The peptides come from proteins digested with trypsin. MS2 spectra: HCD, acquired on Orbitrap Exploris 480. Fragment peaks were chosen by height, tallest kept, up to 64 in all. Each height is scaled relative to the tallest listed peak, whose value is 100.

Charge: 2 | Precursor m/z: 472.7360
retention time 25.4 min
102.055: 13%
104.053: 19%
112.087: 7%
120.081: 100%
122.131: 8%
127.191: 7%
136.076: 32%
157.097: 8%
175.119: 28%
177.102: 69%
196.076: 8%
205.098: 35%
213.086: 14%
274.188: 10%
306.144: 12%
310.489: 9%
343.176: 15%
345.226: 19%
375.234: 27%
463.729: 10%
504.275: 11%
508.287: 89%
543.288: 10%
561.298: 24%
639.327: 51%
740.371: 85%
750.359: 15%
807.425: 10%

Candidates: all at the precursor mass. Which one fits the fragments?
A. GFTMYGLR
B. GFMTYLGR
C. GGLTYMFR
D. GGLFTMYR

Candidate A, GFTMYGLR. Matched b and y fragment ions: 7 for A, 5 for B, 1 for C and 1 for D.

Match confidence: 0.99
Annotated peaks: y1 (175.119) | y3 (345.226) | y4 (508.287) | y5 (639.327) | y6 (740.371) | b2 (205.098) | b3 (306.144) | a2 (177.102) | p-H2O²⁺ (463.729) | M immonium (104.053) | R-NH3 immonium (112.087) | F immonium (120.081) | Y immonium (136.076)